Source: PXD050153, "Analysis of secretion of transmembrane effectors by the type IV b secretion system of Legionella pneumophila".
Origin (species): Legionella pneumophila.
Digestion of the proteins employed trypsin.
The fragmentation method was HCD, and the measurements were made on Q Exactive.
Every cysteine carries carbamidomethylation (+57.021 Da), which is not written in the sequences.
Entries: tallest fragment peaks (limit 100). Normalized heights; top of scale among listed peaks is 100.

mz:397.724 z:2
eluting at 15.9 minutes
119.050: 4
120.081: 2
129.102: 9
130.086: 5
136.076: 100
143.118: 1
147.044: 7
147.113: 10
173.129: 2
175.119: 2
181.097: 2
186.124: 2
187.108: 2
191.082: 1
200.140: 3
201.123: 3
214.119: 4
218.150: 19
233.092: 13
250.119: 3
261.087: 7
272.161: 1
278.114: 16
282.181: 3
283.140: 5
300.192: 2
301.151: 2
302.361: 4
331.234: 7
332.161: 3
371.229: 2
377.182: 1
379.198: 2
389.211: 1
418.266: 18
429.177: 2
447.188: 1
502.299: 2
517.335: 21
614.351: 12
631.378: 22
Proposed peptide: YNVSIAK, 99%
Backbone bonds with an ion: 6 of 6
Measured neutral mass: 793.433 Da
Order not shown by the fragments: none
What each peak is:
  136.076 imm(Y)
  631.378 y6
  517.335 y5
  218.150 y2
  418.266 y4
  278.114 b2
  614.351 y6-NH3
  147.113 y1
  129.102 y1-H2O
  331.234 y3
  261.087 b2-NH3
  130.086 y1-NH3
  283.140 internal NVS-H2O
  214.119 internal NV
  282.181 internal VSI-H2O
  200.140 y2-H2O
  250.119 a2
  201.123 y2-NH3
  186.124 internal NV-CO
  301.151 internal NVS
  300.192 internal VSI
  187.108 internal VS
  371.229 internal VSIA
  272.161 internal SIA
  447.188 b4-NH3
  377.182 b3
  389.211 parent-NH3++